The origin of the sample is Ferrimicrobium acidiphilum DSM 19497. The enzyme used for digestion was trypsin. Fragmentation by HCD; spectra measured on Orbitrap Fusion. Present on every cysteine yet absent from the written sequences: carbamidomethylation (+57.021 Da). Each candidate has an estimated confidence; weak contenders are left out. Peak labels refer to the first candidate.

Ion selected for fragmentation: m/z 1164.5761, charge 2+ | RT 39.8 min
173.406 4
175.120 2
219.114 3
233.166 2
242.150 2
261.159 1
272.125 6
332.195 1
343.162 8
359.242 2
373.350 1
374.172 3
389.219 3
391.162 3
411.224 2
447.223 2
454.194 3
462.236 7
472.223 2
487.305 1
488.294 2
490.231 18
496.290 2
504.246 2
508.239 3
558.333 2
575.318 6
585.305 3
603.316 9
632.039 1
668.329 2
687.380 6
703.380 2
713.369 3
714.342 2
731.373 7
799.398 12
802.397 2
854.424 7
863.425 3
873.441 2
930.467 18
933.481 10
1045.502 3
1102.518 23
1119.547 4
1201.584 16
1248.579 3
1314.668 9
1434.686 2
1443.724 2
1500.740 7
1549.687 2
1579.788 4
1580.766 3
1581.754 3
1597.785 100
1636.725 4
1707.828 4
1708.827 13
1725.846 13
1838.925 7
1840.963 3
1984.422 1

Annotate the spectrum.
  175.120 y1
  219.114 AF internal
  233.166 FI-CO internal
  242.150 IQ internal
  261.159 FI internal
  272.125 b3
  332.195 AFI internal
  343.162 b4
  359.242 y3
  389.219 FIQ internal
  462.236 a5
  472.223 b5-H2O
  487.305 y4
  490.231 b5
  558.333 y5
  575.318 a6
  585.305 b6-H2O
  603.316 b6
  687.380 y6
  703.380 a7
  713.369 b7-H2O
  714.342 b7-NH3
  731.373 b7
  799.398 y16++
  854.424 y17-H2O++
  863.425 y17++
  873.441 y8
  930.467 y9
  1045.502 y10
  1102.518 y11
  1201.584 y12
  1314.668 y13
  1443.724 y14
  1500.740 y15
  1579.788 y16-H2O
  1580.766 y16-NH3
  1597.785 y16
  1707.828 y17-H2O
  1708.827 y17-NH3
  1725.846 y17
  1838.925 y18

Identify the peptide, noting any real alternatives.
DGVAFIQPGEIVGDGADEAQAIR
How sure: secure, 99%
Likely co-fragmented peptide: LSESEFSDWEGEPSLFEGQR/2 at m/z 1165.02, with y8 933.481, y10 1119.547, y13 1549.687, y14 1636.725